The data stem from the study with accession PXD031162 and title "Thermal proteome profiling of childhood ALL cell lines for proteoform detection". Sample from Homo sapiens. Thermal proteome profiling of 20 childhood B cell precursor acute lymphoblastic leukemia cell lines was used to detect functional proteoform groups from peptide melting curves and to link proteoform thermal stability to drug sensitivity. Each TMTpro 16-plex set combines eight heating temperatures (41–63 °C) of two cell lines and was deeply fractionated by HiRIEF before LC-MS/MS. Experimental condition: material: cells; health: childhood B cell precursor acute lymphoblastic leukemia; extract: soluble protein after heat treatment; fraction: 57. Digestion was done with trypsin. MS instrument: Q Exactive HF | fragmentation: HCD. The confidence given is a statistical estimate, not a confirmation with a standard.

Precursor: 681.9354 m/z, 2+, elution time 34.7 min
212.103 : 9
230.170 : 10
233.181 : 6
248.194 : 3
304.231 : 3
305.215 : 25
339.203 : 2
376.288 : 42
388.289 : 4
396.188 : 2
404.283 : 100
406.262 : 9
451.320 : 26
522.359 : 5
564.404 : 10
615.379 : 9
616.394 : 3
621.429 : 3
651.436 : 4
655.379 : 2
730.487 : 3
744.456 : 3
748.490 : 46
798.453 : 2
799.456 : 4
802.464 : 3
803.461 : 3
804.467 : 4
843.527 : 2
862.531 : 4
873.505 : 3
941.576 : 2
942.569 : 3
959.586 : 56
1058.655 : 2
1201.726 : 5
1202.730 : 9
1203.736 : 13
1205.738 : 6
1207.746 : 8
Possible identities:
1) [TMTpro]-VPNPSLK[TMTpro] 99%
PTMs: a TMTpro tag on the N-terminus and a TMTpro tag on K7 | Precursor error: +2.5 ppm | Backbone bonds with an ion: 6 of 6 | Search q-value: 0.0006 | From protein: Mapk-regulated corepressor-interacting protein 1 (MCRIP1, C9JLW8) | Measured neutral mass: 1361.856 Da | Order not shown by the fragments: none
Annotated peaks: {"404.283": "b1", "959.586": "y6", "748.490": "y4", "376.288": "a1", "451.320": "y1", "305.215": "intact tag", "564.404": "y2", "615.379": "b3", "212.103": "int PN", "862.531": "y5", "651.436": "y3", "799.456": "b5", "941.576": "y6-H2O", "396.188": "int PNPS"}